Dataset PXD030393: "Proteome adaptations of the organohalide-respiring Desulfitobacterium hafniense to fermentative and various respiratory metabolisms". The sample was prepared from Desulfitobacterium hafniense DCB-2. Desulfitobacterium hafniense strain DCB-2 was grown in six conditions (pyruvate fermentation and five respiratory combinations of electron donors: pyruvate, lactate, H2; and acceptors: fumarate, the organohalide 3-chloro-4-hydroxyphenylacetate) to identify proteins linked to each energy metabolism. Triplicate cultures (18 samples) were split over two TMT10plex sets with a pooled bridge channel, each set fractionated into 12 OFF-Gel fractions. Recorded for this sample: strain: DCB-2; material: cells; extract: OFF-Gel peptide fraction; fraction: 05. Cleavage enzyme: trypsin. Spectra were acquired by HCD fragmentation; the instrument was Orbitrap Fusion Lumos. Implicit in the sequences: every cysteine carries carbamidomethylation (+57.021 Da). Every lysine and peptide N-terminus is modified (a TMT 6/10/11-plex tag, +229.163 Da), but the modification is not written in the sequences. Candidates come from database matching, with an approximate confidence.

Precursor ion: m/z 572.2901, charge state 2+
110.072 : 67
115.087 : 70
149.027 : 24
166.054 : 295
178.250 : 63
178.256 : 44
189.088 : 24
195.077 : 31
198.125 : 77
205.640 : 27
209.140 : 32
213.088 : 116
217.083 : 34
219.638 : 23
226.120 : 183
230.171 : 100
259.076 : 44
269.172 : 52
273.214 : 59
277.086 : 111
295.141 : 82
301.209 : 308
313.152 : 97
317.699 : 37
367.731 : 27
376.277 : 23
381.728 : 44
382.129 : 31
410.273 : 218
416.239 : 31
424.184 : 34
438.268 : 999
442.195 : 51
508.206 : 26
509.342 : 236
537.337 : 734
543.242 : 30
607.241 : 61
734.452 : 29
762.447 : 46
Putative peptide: AHVPQSEM(ox)
Confidence: secure
Alternative assignments: none
Elemental formula: C45[13C]4H79N12[15N]O16S
Theoretical neutral mass: 1142.5593 Da
Precursor mass error: +5.5 ppm
Backbone bonds with an ion: 6 of 7
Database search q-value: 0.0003
From protein: Elongation factor G (Dhaf_2972, B8FYS2)
Position in protein: 621-628
Taxon: Desulfitobacterium hafniense
Peptide ends: one end was not made by the enzyme
Order not fixed by the main ion series: S6-E7
Peak annotations:
mz,ion
110.072,imm H
166.054,y1
189.088,internal-SE-CO
198.125,internal-PQ-CO
217.083,internal-SE
226.120,internal-PQ
230.171,whole tag
273.214,a1
277.086,y2-H2O
295.141,internal-PQS-H2O
301.209,b1
313.152,internal-PQS
317.699,b4^2
381.728,b5^2
382.129,y3
410.273,a2
416.239,b6-H2O^2
438.268,b2
442.195,internal-PQSE
509.342,a3
537.337,b3
543.242,y5-CH4SO
607.241,y5
734.452,a5
762.447,b5